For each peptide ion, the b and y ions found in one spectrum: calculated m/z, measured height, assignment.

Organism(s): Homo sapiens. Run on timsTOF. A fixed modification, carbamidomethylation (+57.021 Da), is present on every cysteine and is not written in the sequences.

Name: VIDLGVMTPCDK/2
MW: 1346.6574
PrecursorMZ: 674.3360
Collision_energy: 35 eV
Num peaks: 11
328.187 42 b3
498.292 26 b5
519.223 100 y4
597.361 21 b6
620.271 60 y5
751.311 49 y6
850.380 14 y7
907.401 51 y8
1020.485 10 y9
1135.512 43 y10
1248.596 18 y11

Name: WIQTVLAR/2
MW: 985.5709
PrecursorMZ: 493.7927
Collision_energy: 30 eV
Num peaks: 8
300.171 32 b2
359.240 42 y3
428.229 67 b3
458.309 32 y4
559.356 100 y5
687.415 62 y6
800.499 38 y7
812.466 8 b7

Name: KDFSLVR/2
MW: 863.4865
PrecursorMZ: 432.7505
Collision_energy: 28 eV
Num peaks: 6
387.271 32 y3
391.198 21 b3
474.303 44 y4
478.230 22 b4
621.372 87 y5
736.399 100 y6

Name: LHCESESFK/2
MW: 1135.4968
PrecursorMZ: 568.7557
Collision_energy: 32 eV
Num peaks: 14
251.150 63 b2
294.181 17 y2
381.213 35 y3
411.181 29 b3
510.256 8 y4
540.224 11 b4
597.288 17 y5
627.255 3 b5
726.330 28 y6
756.298 30 b6
843.330 14 b7
886.361 100 y7
990.399 2 b8
1023.420 25 y8

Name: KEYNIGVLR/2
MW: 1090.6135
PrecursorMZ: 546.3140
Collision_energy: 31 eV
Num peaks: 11
387.271 21 y3
421.208 34 b3
444.293 71 y4
535.251 24 b4
557.377 45 y5
648.335 16 b5
671.420 100 y6
804.425 12 b7
834.483 83 y7
917.509 8 b8
963.526 33 y8

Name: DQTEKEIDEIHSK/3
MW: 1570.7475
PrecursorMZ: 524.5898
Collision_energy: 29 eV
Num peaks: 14
244.093 25 b2
307.169 68 y5^2
371.204 52 y3
484.288 29 y4
549.793 54 y9^2
602.278 39 b5
613.330 32 y5
614.314 48 y10^2
664.838 64 y11^2
728.357 100 y6
731.321 38 b6
841.441 34 y7
970.484 33 y8
1088.474 15 b9

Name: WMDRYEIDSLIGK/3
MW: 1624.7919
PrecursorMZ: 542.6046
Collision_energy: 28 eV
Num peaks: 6
430.302 34 y4
517.334 100 y5
632.361 60 y6
654.843 82 y11^2
720.364 57 y12^2
994.445 31 b7

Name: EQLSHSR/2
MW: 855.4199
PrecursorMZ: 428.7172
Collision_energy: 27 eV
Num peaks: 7
262.151 82 y2
371.193 70 b3
399.210 43 y3
458.225 100 b4
486.242 88 y4
599.326 89 y5
727.385 61 y6